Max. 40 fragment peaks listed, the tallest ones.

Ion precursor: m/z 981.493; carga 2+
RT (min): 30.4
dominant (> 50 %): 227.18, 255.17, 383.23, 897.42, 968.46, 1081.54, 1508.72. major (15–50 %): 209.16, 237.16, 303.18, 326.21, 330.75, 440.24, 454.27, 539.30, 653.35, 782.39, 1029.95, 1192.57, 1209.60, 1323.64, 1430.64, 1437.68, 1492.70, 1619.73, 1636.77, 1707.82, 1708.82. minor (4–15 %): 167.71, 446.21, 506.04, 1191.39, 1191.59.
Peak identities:
  303.18 y3
  440.24 y4
  539.30 y5
  653.35 y6
  782.39 y7
  897.42 y8
  968.46 y9
  1081.54 y10
  1209.60 y11
  1323.64 y12
  1437.68 y13
  1508.72 y14
  1636.77 y16
  1707.82 y17
  255.17 b2
  326.21 b3
  383.23 b4
  454.27 b5
  1191.59 y11-H2O
  1192.57 y11-NH3
  237.16 b2-H2O
  227.18 a2
  1708.82 y17 isotope
Leading candidate: (+42.01)-VIAGAANNQLADENVHGAR
Certainty: strong, 90%
Modifications: acetylation on the N-terminus | Elemental formula: C81H132N28O29 | Intensity explained: 87% | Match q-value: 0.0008 | Species: Flavobacterium johnsoniae

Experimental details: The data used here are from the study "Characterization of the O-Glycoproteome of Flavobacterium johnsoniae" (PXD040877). Sample species: Flavobacterium johnsoniae UW101. enzyme=trypsin. Acquisition instrument: Orbitrap Fusion Lumos.